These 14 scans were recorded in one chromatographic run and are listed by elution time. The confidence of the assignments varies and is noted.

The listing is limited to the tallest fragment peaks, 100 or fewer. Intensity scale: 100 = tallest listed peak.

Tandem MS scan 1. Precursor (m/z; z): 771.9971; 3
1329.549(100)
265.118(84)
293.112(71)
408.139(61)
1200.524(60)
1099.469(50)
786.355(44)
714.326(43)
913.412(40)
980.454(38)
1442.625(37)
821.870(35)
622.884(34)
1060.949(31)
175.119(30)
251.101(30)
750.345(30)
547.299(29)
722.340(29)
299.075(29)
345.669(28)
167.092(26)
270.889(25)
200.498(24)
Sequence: YEDYTAEIETADAQESH[Carbamidomethyl]ER 50%; alternatively YEDYTAEIETADAQE[Carbamidomethyl]SHER 10%; alternatively YEDYTAEIETADAQESHE[Carbamidomethyl]R 10%
These differ only in where the modification sits.
Precursor neutral mass: 2312.969 Da
Labelled peaks (first sequence):
mz,ion
175.119,y1
265.118,a2
293.112,b2
408.139,b3
714.326,y5
786.355,y13++
821.870,y14++
913.412,y7
1099.469,y9
1200.524,y10
1329.549,y11
1442.625,y12

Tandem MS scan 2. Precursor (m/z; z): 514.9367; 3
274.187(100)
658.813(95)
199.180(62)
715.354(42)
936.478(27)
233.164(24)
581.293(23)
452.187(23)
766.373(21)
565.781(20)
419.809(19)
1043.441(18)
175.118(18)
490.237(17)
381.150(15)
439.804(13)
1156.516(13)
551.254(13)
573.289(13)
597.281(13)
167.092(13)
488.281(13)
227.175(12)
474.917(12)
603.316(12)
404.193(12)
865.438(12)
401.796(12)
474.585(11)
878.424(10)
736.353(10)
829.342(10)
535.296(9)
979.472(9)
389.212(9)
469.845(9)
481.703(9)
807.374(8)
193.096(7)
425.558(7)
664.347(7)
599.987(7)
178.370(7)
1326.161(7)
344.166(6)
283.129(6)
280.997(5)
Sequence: LIGEH[Carbamidomethyl]AVYDVDVR 75%
Precursor neutral mass: 1541.788 Da
Labelled peaks:
mz,ion
175.118,y1
199.180,a2
227.175,b2
274.187,y2
381.150,internal-GEH[Carbamidomethyl]
389.212,y3
452.187,internal-GEH[Carbamidomethyl]A
488.281,y4
565.781,y9++
658.813,y11++
715.354,y12++
766.373,y6
865.438,y7
936.478,y8

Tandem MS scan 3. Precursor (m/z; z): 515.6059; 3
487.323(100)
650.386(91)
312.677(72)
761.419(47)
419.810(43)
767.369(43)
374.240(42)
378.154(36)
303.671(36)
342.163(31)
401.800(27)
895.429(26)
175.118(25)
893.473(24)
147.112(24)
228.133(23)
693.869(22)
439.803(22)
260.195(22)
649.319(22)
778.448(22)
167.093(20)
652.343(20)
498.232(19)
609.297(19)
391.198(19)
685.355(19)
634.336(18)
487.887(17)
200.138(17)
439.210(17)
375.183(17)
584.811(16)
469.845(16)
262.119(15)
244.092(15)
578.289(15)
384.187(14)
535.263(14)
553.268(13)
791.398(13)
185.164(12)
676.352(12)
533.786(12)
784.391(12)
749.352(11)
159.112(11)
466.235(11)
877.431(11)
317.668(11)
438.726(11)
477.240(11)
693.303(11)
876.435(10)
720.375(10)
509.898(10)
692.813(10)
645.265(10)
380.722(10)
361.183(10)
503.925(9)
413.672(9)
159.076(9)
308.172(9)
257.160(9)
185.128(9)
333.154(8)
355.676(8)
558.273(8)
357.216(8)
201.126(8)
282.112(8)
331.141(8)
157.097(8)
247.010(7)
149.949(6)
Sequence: GTLH[Carbamidomethyl]SVDQYLNIK 70%
Precursor neutral mass: 1543.796 Da
Labelled peaks:
mz,ion
147.112,y1
159.076,b2
200.138,internal-LN-CO
228.133,internal-LN
244.092,internal-DQ
260.195,y2
308.172,internal-LH[Carbamidomethyl]
317.668,b6-H2O++
357.216,y3-NH3
374.240,y3
375.183,b7-H2O++
384.187,b7++
391.198,internal-YLN
438.726,y7-NH3++
439.210,b8-H2O++
466.235,b4
487.323,y4
535.263,b5-H2O
553.268,b5
634.336,b6-H2O
650.386,y5
652.343,b6
685.355,y11-NH3++
693.869,y11++
749.352,b7-H2O
761.419,y6-NH3
767.369,b7
778.448,y6
876.435,y7-NH3
877.431,b8-H2O
893.473,y7
895.429,b8

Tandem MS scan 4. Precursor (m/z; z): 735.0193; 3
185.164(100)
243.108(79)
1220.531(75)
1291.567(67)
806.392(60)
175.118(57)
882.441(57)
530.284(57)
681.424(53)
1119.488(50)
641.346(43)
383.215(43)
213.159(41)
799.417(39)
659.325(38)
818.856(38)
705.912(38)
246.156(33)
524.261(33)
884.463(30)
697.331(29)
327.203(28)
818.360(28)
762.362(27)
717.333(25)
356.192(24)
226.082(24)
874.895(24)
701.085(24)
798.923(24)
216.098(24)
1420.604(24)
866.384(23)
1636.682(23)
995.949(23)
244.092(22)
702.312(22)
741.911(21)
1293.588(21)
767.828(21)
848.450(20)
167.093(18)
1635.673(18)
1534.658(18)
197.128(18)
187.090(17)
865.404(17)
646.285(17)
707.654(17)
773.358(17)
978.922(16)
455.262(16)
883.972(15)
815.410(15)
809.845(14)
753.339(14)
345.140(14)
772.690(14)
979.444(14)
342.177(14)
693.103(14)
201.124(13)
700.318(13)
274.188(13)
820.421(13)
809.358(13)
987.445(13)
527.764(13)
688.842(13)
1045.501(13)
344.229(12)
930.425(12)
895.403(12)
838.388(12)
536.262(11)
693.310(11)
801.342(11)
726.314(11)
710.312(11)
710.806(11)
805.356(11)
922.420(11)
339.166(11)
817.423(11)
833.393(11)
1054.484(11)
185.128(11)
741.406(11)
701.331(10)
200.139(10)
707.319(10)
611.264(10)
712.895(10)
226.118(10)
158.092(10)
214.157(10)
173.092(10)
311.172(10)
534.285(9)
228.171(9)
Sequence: IVNQLTNEATN[Ammonia-loss]SEFEFHAR 70%
Precursor neutral mass: 2202.036 Da
Labelled peaks:
mz,ion
158.092,y1-NH3
173.092,internal-AT
175.118,y1
185.164,a2
213.159,b2
216.098,internal-TN
226.082,internal-NE-H2O
243.108,internal-NQ
244.092,internal-NE
246.156,y2
327.203,b3
342.177,internal-VNQ
345.140,internal-TNE
356.192,internal-NQL
383.215,y3
455.262,b4
530.284,y4
646.285,y11++
659.325,y5
710.806,y12++
767.828,y13++
806.392,y6
809.358,y14-H2O++
809.845,y14-NH3++
818.360,y14++
818.856,y14++ 13C
866.384,y15-NH3++
874.895,y15++
930.425,y16-NH3++
979.444,b17++
987.445,y17-NH3++
995.949,y17++
1119.488,y9
1220.531,y10
1291.567,y11
1420.604,y12
1534.658,y13
1635.673,y14
1636.682,y14 13C

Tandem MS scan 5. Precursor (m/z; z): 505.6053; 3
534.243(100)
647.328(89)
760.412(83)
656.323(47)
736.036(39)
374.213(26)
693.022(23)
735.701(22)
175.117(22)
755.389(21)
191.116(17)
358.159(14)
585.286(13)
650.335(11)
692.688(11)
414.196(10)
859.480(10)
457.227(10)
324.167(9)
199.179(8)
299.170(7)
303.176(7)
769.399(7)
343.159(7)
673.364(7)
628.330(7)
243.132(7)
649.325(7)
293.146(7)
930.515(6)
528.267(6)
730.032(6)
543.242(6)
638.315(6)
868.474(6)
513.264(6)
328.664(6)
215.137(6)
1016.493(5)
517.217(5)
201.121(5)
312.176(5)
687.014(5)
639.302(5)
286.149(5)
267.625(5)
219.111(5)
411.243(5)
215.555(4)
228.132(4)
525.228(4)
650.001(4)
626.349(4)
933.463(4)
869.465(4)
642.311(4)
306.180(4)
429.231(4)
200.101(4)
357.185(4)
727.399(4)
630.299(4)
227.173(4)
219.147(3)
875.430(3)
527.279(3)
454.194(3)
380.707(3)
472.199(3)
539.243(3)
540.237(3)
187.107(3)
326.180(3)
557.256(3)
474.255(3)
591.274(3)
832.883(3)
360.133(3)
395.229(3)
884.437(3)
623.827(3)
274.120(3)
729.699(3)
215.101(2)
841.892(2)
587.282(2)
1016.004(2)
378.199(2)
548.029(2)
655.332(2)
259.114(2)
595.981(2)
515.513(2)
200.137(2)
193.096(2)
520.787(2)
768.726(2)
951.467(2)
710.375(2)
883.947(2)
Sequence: LQ[Deamidated]DVQAVLLC[Carbamidomethyl]AQR 98%
Modified residues: deamidation on Q2 and carbamidomethylation on C10; Chemical formula: C64H111N19O21S; Precursor error: +1.2 ppm; Precursor neutral mass: 1513.794 Da
Labelled peaks:
mz,ion
175.117,y1
187.107,internal-DV-CO
199.179,internal-LL-CO
200.101,internal-QA
200.137,internal-VQ-CO
215.101,internal-DV
215.137,a2
227.173,internal-LL
228.132,internal-VQ
243.132,b2
259.114,y4-NH3++
267.625,y4++
274.120,internal-LC[Carbamidomethyl]
286.149,y2-NH3
299.170,internal-VQA
303.176,y2
324.167,y5++
343.159,internal-DVQ
357.185,y3-NH3
358.159,b3
360.133,internal-C[Carbamidomethyl]AQ
374.213,y3
380.707,y6++
414.196,internal-DVQA
429.231,a4
457.227,b4
472.199,internal-Q[Deamidated]DVQ
517.217,y4-NH3
534.243,y4
585.286,b5
628.330,y11-NH3++
630.299,y5-NH3
638.315,b6-H2O
647.328,y5
656.323,b6
727.399,a7
755.389,b7
760.412,y6
859.480,y7
868.474,b8
930.515,y8

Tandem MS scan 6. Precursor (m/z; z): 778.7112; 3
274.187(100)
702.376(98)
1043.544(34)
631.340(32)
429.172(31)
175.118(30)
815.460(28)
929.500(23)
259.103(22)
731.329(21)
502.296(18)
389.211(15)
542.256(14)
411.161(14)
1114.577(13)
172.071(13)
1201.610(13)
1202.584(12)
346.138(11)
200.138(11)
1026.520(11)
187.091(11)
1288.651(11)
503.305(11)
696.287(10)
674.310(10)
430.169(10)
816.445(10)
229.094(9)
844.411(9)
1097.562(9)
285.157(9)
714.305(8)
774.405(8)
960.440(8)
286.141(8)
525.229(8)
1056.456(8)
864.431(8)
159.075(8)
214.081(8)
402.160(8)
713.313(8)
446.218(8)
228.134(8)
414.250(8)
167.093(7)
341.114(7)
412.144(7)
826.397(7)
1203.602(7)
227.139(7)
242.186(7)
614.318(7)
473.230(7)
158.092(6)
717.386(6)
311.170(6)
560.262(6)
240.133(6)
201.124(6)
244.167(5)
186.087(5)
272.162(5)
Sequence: [Carbamidomethyl]-SNSTLNGLDSSSANNLAELDVR 65%
Precursor neutral mass: 2333.112 Da
Labelled peaks:
mz,ion
158.092,y1-NH3
159.075,internal-SA
172.071,internal-NG
175.118,y1
186.087,internal-AN
200.138,internal-LN-CO
228.134,internal-LN
229.094,internal-NN
259.103,b2
274.187,y2
285.157,internal-LNG
286.141,internal-GLD
346.138,b3
389.211,y3
429.172,b4-H2O
502.296,y4
542.256,b5-H2O
560.262,b5
614.318,y5-NH3
631.340,y5
674.310,b6
702.376,y6
713.313,b7-H2O
714.305,b7-NH3
731.329,b7
815.460,y7
826.397,b8-H2O
844.411,b8
929.500,y8
1026.520,y9-NH3
1043.544,y9
1097.562,y10-NH3
1114.577,y10
1201.610,y11
1288.651,y12

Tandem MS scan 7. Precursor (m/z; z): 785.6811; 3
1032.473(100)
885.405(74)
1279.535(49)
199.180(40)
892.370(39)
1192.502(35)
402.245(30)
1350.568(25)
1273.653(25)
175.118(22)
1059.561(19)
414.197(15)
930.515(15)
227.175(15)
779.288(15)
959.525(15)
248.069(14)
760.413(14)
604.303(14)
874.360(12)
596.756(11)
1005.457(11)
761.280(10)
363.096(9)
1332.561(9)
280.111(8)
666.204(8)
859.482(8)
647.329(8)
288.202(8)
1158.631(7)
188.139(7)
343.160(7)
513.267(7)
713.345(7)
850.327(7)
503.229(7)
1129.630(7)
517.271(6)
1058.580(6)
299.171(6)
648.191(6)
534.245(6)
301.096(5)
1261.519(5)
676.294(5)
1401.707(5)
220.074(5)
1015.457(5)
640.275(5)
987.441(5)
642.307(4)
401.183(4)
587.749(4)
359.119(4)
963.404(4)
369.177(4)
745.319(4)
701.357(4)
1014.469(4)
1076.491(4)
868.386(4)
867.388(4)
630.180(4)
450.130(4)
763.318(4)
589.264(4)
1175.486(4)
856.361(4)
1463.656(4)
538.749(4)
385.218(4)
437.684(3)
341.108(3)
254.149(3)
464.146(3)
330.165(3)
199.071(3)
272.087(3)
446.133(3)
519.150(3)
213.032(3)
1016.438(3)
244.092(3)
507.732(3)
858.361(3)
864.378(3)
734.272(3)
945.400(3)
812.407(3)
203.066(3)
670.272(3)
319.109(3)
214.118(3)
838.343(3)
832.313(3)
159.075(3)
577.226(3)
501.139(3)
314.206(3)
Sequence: LISDC[Carbamidomethyl]SSEIASC[Carbamidomethyl]FD[Dehydrated]SPSDNLR 65%; alternatively LISDC[Carbamidomethyl]SSEIASC[Carbamidomethyl]FDS[Dehydrated]PSDNLR 25%
These differ only in where the modification sits.
Precursor neutral mass: 2354.021 Da
Labelled peaks (first sequence):
mz,ion
159.075,internal-AS
175.118,y1
199.180,a2
203.066,internal-SD
220.074,internal-C[Carbamidomethyl]S-CO
227.175,b2
248.069,internal-C[Carbamidomethyl]S
288.202,y2
301.096,internal-ASC[Carbamidomethyl]-H2O
314.206,b3
319.109,internal-ASC[Carbamidomethyl]
330.165,internal-SEI
343.160,internal-DNL
363.096,internal-SDC[Carbamidomethyl]
385.218,y3-NH3
402.245,y3
450.130,internal-SDC[Carbamidomethyl]S
464.146,internal-C[Carbamidomethyl]SSE
507.732,y9-H2O++
517.271,y4
587.749,y10-H2O++
589.264,b5
596.756,y10++
604.303,y5
640.275,y11++
676.294,b6
701.357,y6
745.319,b7-H2O
864.378,a8
867.388,y8-H2O
868.386,y8-H2O 13C
874.360,b8-H2O
885.405,y8
892.370,b8
987.441,b9-H2O
1005.457,b9
1014.469,y9-H2O
1032.473,y9
1076.491,b10
1175.486,y10-NH3
1192.502,y10
1261.519,y11-H2O
1279.535,y11
1332.561,y12-H2O
1350.568,y12
1463.656,y13

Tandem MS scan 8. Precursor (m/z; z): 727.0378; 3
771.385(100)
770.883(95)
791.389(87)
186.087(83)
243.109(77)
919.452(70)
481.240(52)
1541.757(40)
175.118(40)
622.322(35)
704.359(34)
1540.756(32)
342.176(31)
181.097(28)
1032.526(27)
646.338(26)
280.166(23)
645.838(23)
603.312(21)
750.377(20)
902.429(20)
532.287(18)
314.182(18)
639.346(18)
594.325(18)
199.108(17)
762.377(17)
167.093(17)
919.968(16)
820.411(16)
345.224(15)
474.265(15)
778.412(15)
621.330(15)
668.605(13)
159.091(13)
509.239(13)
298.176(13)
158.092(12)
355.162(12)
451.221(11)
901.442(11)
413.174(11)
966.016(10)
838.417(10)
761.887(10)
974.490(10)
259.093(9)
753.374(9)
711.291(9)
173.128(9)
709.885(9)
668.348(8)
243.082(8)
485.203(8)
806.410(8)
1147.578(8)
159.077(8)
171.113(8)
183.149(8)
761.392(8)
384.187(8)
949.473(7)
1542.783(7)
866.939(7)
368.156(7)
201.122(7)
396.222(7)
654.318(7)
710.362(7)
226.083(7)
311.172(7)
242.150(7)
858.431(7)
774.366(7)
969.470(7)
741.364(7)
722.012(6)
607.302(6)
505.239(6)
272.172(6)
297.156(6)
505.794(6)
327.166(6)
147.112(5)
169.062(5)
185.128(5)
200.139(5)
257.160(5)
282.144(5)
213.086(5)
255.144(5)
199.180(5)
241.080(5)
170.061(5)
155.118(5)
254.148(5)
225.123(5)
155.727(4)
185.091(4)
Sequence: NAGVPTVPGSD[Dehydrated]GLLQSTEEAVR 60%; alternatively NAGVPTVPGS[Dehydrated]DGLLQSTEEAVR 25%
These differ only in where the modification sits.
Precursor neutral mass: 2178.092 Da
Labelled peaks (first sequence):
mz,ion
158.092,a2
169.062,b2-NH3
171.113,internal-GL
173.128,internal-TV-CO
175.118,y1
181.097,internal-PT-H2O
186.087,b2
199.108,internal-PT
201.122,internal-TV
226.083,b3-NH3
241.080,internal-EE-H2O
242.150,internal-LQ
243.109,b3
254.148,internal-GVP
257.160,y2-NH3
259.093,internal-EE
280.166,internal-VPT-H2O
298.176,internal-VPT
314.182,a4
342.176,b4
345.224,y3
355.162,internal-SD[Dehydrated]GL
451.221,y8-H2O++
474.265,y4
603.312,y5
621.330,b7-H2O
622.322,b7-NH3
639.346,b7
646.338,y19+++
704.359,y6
762.377,y15-NH3++
770.883,y15++
771.385,y15++ 13C
774.366,y7-NH3
791.389,y7
820.411,y16++
901.442,y8-H2O
902.429,y8-NH3
919.452,y8
1032.526,y9
1147.578,b13
1540.756,y15
1541.757,y15 13C

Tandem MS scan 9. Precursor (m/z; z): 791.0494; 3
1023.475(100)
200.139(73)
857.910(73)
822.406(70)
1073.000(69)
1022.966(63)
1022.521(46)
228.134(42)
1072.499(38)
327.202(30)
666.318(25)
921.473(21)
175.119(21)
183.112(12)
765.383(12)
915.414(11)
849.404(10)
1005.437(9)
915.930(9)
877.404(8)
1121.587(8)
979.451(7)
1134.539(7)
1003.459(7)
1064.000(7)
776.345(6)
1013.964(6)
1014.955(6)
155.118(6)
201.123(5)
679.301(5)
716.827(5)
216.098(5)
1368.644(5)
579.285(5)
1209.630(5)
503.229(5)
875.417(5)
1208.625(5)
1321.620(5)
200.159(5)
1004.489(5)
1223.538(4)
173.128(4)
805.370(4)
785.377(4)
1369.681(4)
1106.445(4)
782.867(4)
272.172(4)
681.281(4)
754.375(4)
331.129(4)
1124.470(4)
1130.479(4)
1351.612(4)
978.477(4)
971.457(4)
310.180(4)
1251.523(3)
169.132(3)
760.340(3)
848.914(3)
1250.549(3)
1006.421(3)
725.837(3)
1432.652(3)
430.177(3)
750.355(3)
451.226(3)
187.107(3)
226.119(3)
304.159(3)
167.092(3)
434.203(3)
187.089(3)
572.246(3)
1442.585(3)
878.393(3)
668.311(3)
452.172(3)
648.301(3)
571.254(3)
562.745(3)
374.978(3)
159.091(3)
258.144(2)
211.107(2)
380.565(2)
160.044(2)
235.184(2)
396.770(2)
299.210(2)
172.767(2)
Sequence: NLVSQDPVQC[Carbamidomethyl]SVTVGVSQFER + a sodium ion in place of a proton (+21.982 Da) (site open) 90%
Precursor neutral mass: 2370.126 Da
Labelled peaks:
mz,ion
173.128,internal-VT-CO
175.119,y1
183.112,internal-VT-H2O
187.107,internal-VS
200.139,a2
201.123,internal-VT
211.107,b2-NH3
216.098,internal-SQ
226.119,y3++
228.134,b2
258.144,internal-TVG
299.210,a3
304.159,y2
327.202,b3
434.203,y3-NH3
451.226,y3
452.172,internal-VSQD[Cation:Na]
572.246,internal-PVQC[Carbamidomethyl]S
579.285,y4
648.301,y5-H2O
666.318,y5
679.301,b6
765.383,y6
776.345,b7
785.377,precursor-NH3+++
805.370,y7-NH3
822.406,y7
875.417,b8
915.414,y16++
921.473,y8
979.451,y17++
1013.964,y18-H2O++
1022.521,y9
1022.966,y18++
1023.475,y18++ 13C
1072.499,y19++
1073.000,y19++ 13C
1121.587,y10
1208.625,y11
1209.630,y11 13C
1250.549,b11
1351.612,y12-NH3
1368.644,y12
1432.652,b13-H2O

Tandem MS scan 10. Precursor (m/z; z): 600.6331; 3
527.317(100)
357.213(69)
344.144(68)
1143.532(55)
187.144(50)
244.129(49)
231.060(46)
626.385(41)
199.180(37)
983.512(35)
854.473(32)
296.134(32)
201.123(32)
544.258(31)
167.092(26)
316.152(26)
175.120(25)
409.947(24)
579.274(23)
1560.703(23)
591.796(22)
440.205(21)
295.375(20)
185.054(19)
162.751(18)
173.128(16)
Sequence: DDLVTLC[Carbamidomethyl]ENNVGLLD[Dehydrated]K 90%
Modified residues: carbamidomethylation on C7 and dehydration on D15; Chemical formula: C76H126N20O28S; Precursor error: +0.2 ppm; Precursor neutral mass: 1798.877 Da
Labelled peaks:
mz,ion
173.128,internal-VT-CO
201.123,internal-VT
231.060,b2
244.129,y2
316.152,a3
344.144,b3
357.213,y3
527.317,y5
544.258,b5
626.385,y6
854.473,y8
983.512,y9
1143.532,y10

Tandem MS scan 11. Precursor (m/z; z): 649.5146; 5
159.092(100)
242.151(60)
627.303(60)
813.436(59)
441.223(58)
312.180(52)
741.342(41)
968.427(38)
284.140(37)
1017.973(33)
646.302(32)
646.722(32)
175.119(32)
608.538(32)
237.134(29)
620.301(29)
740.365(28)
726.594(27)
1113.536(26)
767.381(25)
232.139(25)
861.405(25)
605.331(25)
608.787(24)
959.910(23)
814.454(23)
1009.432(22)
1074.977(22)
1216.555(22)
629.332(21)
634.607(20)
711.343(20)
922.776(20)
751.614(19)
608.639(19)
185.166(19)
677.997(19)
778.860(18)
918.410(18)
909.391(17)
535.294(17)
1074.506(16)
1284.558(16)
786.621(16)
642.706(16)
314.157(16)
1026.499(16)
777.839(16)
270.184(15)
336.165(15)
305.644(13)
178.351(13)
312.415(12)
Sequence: IQVHPTHPWLVTAD[Dehydrated]DSDHVSVWNWEHR 20%; alternatively IQVHPTHPWLVTADD[Dehydrated]SDHVSVWNWEHR 20%; alternatively IQVHPTHPWLVTADDSD[Dehydrated]HVSVWNWEHR 20%; alternatively IQVHPTHPWLVT[Dehydrated]ADDSDHVSVWNWEHR 10%
These differ only in where the modification sits.
Precursor neutral mass: 3242.537 Da
Labelled peaks (first sequence):
mz,ion
159.092,imm. W
175.119,y1
237.134,internal-VH
242.151,b2
284.140,internal-PW
305.644,y4-NH3++
312.180,y2
314.157,y4++
336.165,internal-HPT
441.223,y3
605.331,b10++
627.303,y4
677.997,b18+++
741.342,y5
813.436,b7
909.391,y15-NH3++
922.776,y23+++
959.910,y16-NH3++
968.427,y16++
1009.432,y17-NH3++
1017.973,y17++
1026.499,y7
1074.506,y18++
1113.536,y8

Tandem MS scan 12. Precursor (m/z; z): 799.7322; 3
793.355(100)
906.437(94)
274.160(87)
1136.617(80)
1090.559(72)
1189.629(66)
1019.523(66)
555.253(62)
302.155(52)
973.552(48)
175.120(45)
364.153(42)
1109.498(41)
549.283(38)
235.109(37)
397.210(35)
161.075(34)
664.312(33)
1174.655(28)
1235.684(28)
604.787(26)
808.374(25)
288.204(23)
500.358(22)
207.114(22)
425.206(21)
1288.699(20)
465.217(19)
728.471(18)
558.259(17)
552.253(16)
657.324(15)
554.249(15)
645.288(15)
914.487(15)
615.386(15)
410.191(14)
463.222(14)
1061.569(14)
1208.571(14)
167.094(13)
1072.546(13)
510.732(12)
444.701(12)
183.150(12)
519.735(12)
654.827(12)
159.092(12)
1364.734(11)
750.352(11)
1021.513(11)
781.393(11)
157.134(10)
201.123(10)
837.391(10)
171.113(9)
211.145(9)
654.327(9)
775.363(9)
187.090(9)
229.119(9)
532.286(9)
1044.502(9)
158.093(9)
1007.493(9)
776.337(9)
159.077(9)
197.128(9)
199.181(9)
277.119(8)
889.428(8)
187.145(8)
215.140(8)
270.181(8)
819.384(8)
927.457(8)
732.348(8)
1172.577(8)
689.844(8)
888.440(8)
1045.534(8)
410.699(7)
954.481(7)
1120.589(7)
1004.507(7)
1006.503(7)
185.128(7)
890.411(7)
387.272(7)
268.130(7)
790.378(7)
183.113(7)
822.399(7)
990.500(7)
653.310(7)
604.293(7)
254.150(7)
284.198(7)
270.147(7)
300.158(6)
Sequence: M[Carbamidomethyl]LYSPTSSNAVVAILEDC[Carbamidomethyl]TIR 50%; alternatively [Carbamidomethyl]-MLYSPTSSNAVVAILEDC[Carbamidomethyl]TIR 15%
These differ only in where the modification sits.
Precursor neutral mass: 2396.175 Da
Labelled peaks (first sequence):
mz,ion
157.134,internal-AI-CO
158.093,y1-NH3
161.075,a1
171.113,internal-AV
175.120,y1
185.128,internal-AI
187.145,internal-TI-CO
197.128,internal-TI-H2O
215.140,internal-TI
270.181,internal-AVV
274.160,a2
284.198,internal-VAI
288.204,y2
302.155,b2
465.217,b3
549.283,y4
552.253,b4
558.259,internal-PTSSNA
664.312,y5
732.348,b6-H2O
750.352,b6
793.355,y6
837.391,b7
906.437,y7
1019.523,y8
1072.546,y9-H2O
1090.559,y9
1109.498,b10
1189.629,y10
1208.571,b11
1288.699,y11

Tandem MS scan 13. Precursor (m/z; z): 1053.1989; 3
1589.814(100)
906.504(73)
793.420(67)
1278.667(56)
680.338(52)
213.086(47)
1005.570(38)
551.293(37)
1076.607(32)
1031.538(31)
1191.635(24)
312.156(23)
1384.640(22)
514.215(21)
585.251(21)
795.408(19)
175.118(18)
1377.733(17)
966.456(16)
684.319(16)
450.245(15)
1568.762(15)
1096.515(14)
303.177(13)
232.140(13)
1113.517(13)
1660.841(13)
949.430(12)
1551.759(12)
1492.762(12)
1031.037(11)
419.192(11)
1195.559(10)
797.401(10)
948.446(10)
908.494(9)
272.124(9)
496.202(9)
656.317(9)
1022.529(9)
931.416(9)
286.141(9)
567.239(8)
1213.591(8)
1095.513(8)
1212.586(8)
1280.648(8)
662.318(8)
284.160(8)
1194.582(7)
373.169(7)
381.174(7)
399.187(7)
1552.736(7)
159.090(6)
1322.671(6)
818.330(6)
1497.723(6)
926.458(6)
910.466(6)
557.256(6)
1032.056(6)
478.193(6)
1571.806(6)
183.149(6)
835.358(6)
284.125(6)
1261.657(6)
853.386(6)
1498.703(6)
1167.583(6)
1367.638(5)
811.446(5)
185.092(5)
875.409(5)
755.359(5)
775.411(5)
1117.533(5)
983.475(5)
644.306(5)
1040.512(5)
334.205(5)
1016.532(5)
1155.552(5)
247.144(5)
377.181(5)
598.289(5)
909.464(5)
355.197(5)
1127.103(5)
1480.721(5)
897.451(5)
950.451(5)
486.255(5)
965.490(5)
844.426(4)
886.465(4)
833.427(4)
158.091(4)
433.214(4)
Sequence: ASENGPD[Dehydrated]LSIFVGDLAPDVSDAVLLETFAGR 35%; alternatively ASE[Dehydrated]NGPDLSIFVGDLAPDVSDAVLLETFAGR 20%; alternatively AS[Dehydrated]ENGPDLSIFVGDLAPDVSDAVLLETFAGR 15%; alternatively ASENGPDLS[Dehydrated]IFVGDLAPDVSDAVLLETFAGR 15%
These differ only in where the modification sits.
Precursor neutral mass: 3156.575 Da
Labelled peaks (first sequence):
mz,ion
158.091,y1-NH3
175.118,y1
185.092,internal-PD-CO
213.086,internal-PD
232.140,y2
247.144,internal-FV
272.124,internal-VGD
284.125,internal-APD
286.141,internal-GDL
303.177,y3
312.156,internal-PDV
373.169,internal-VSDA
377.181,internal-TFAG
399.187,internal-PDVS
419.192,internal-FVGD
433.214,y4-NH3
450.245,y4
514.215,internal-PDVSD
551.293,y5
585.251,internal-PDVSDA
680.338,y6
775.411,y7-H2O
793.420,y7
795.408,y15++
835.358,b9-H2O
906.504,y8
948.446,b10-H2O
949.430,b10-NH3
966.456,b10
1005.570,y9
1076.607,y10
1095.513,b11-H2O
1113.517,b11
1191.635,y11
1194.582,b12-H2O
1195.559,b12-NH3
1212.586,b12
1213.591,b12 13C
1278.667,y12
1377.733,y13
1384.640,b14
1492.762,y14
1497.723,b15
1568.762,b16
1571.806,y15-H2O
1589.814,y15
1660.841,y16

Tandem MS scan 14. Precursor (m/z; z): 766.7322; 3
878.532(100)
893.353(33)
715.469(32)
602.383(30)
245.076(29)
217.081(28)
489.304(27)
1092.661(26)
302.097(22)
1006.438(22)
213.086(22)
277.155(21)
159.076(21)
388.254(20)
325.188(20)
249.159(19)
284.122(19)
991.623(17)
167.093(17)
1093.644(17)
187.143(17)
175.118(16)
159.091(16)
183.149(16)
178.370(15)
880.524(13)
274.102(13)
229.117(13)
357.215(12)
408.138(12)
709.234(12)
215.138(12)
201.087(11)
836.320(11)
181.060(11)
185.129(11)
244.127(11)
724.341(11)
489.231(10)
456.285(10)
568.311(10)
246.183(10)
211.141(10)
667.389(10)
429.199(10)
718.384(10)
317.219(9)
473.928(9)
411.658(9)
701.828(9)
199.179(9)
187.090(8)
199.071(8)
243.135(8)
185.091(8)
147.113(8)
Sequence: DEYDE[Carbamidomethyl]LALAETIYIITAAVK 30%; alternatively [Carbamidomethyl]-DEYDELALAETIYIITAAVK 20%; alternatively DEYD[Carbamidomethyl]ELALAETIYIITAAVK 15%; alternatively DE[Carbamidomethyl]YDELALAETIYIITAAVK 5%
These differ only in where the modification sits.
Precursor neutral mass: 2297.175 Da
Labelled peaks (first sequence):
mz,ion
147.113,y1
185.129,internal-LA
187.143,internal-TI-CO
201.087,internal-AE
215.138,internal-TI
217.081,a2
244.127,internal-TAA
245.076,b2
246.183,y2
249.159,internal-IY-CO
274.102,internal-DE[Carbamidomethyl]-CO
277.155,internal-IY
302.097,internal-DE[Carbamidomethyl]
317.219,y3
357.215,internal-ITAA
388.254,y4
408.138,b3
489.304,y5
602.383,y6
709.234,b5
715.469,y7
878.532,y8
893.353,b7
991.623,y9
1006.438,b8
1092.661,y10

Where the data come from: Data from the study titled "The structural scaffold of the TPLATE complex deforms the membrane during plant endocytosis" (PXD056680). The sample is from Arabidopsis thaliana. Enzymatic digestion was performed using trypsin.